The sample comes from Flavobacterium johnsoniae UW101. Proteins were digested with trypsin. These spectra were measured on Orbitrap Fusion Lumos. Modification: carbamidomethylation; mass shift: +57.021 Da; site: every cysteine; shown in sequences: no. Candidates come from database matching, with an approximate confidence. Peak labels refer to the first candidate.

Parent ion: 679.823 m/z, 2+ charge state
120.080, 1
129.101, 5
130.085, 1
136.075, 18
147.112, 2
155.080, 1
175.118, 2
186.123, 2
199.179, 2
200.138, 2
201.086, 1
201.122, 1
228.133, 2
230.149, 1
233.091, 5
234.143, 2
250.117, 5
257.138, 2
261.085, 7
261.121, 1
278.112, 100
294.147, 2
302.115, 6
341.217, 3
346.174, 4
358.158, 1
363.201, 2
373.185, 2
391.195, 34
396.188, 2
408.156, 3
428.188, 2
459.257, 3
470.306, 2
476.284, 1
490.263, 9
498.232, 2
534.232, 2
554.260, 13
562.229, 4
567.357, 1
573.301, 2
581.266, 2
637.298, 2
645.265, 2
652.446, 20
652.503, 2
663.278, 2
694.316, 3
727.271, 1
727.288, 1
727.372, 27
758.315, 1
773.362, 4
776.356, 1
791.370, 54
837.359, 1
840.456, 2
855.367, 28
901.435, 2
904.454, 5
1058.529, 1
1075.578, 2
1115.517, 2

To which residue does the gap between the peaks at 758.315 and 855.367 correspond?
The separation is 97.052, consistent with proline (P) at residue mass 97.053.

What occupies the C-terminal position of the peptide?
Lysine [K].

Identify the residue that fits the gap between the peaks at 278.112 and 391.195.
The spacing of 113.083 matches leucine or isoleucine (L/I), whose residue mass is 113.084.

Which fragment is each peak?
y1+ 147.11, y2+ 294.15, y4+ 554.26, y6+ 758.32, y7+ 855.37, y7++ 428.19, b2+ 278.11, b3+ 391.20, y1-H2O+ 129.10, y1-NH3+ 130.09, y2-CH4SO+ 230.15, y4-CH4SO+ 490.26, y5-CH4SO+ 637.30, y6-CH4SO+ 694.32, y7-CH4SO+ 791.37, y7-CH4SO++ 396.19, y8-CH4SO+ 904.45, b2-NH3+ 261.09, b3-H2O+ 373.19, a2+ 250.12, a3+ 363.20, int. PG 155.08, int. NL-CO 200.14, int. NL 228.13, int. PY 261.12, int. PGM(ox) 302.12, int. NLI 341.22, int. M(ox)PY 408.16, int. PGM(ox)PY 562.23, Y immonium 136.08

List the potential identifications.
YNLIPGM(ox)PYM(ox)K
Assignment confidence: near certain

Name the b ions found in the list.
b2 and b3.

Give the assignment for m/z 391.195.
The m/z 391.195 peak is b3+, meaning the first 3 residues (YNL), charge 1+.

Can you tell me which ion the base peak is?
That's b2+ at m/z 278.112, in other words the first 2 residues (YN), charge 1+.

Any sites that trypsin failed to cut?
No, none.